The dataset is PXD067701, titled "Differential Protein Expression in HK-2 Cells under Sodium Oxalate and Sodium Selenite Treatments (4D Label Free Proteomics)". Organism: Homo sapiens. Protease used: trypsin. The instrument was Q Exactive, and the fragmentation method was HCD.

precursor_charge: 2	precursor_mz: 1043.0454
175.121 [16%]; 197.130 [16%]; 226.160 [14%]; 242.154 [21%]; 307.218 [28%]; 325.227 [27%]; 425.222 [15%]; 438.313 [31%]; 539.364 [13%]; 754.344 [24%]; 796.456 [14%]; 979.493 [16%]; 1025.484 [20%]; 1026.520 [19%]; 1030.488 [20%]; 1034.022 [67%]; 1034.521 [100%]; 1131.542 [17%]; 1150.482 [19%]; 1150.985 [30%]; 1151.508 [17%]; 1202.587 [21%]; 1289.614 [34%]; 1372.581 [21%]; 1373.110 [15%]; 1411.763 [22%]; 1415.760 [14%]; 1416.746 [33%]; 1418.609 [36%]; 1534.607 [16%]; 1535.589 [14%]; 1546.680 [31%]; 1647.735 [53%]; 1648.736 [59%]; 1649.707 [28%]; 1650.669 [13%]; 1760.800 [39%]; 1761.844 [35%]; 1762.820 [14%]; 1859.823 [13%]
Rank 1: KPVLTQESATYIAEEYSR 98%
Mods: none
Chemical formula: C92H145N23O32
Mass error: +16.1 ppm
Intensity explained: 61%
Bonds covered: 11 of 17
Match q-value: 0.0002
Measured neutral mass: 2084.076 Da
Peptide ends: one end was not made by the enzyme
Residues the ladder does not order: K1-P2, Q6-E7, Y11-I12, A13-E15, Y16-S17
Marked peaks:
175.121 [16%] y1; 197.130 [16%] int. PV; 226.160 [14%] b2; 242.154 [21%] ?; 307.218 [28%] b3-H2O; 325.227 [27%] b3; 425.222 [15%] y3; 438.313 [31%] b4; 539.364 [13%] b5; 754.344 [24%] y6; 796.456 [14%] b7; 979.493 [16%] ?; 1025.484 [20%] ?; 1026.520 [19%] ?; 1030.488 [20%] y8; 1034.022 [67%] parent-H2O(2+); 1034.521 [100%] parent-NH3(2+); 1131.542 [17%] y9; 1150.482 [19%] ?; 1150.985 [30%] ?; 1151.508 [17%] ?; 1202.587 [21%] y10; 1289.614 [34%] y11; 1372.581 [21%] ?; 1373.110 [15%] ?; 1411.763 [22%] ?; 1415.760 [14%] ?; 1416.746 [33%] ?; 1418.609 [36%] ?; 1534.607 [16%] ?; 1535.589 [14%] ?; 1546.680 [31%] y13; 1647.735 [53%] y14; 1648.736 [59%] y14 isotope; 1649.707 [28%] ?; 1650.669 [13%] ?; 1760.800 [39%] y15; 1761.844 [35%] ?; 1762.820 [14%] ?; 1859.823 [13%] ?